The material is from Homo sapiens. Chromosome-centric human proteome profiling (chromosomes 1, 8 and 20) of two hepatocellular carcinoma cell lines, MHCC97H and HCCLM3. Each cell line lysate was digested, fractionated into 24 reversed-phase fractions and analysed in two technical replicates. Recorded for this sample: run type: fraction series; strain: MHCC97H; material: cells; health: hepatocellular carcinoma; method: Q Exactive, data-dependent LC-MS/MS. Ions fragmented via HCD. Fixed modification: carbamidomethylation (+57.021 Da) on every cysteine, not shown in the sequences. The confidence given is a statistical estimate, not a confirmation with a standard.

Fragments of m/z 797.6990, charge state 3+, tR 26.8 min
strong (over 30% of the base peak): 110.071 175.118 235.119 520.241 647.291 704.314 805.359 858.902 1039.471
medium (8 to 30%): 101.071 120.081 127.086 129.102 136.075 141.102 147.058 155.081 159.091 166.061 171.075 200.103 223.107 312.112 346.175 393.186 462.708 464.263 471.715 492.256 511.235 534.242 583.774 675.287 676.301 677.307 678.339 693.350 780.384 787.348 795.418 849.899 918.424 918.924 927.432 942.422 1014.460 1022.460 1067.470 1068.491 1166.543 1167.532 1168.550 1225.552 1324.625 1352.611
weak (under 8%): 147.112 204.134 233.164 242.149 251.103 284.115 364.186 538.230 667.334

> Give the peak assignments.
110.071,H immonium
127.086,internal-PG-28
136.075,Y immonium
155.081,internal-PG
159.091,W immonium
175.118,y1
235.119,internal-HP
393.186,internal-HPGT
462.708,y8-18(2+)
471.715,y8(2+)
492.256,internal-PGTHV
511.235,y9-18(2+)
520.241,y9(2+)
534.242,b9(2+)
538.230,b4
583.774,b10(2+)
647.291,y5
675.287,b5
678.339,internal-PGTHVW
704.314,y6
787.348,y7-18
805.359,y7
849.899,y15-18(2+)
858.902,y15(2+)
918.424,y16-18(2+)
918.924,y16-17(2+)
927.432,y16(2+)
942.422,y8
1039.471,y9
1067.470,b9
1166.543,b10
1225.552,y10
1324.625,y11
1352.611,b11

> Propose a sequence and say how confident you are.
[Carbamyl]-YSIMHPGTHVWPHTGPTNCR, probability 99%

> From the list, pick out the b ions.
b4, b5, b9, b10 and b11.

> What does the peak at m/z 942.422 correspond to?
Assignment for m/z 942.422: y8, i.e. the last 8 residues (HTGPTNCR), charge 1+.

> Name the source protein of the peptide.
Aspartyl/asparaginyl beta-hydroxylase (ASPH, Q12797), residues 667 to 686.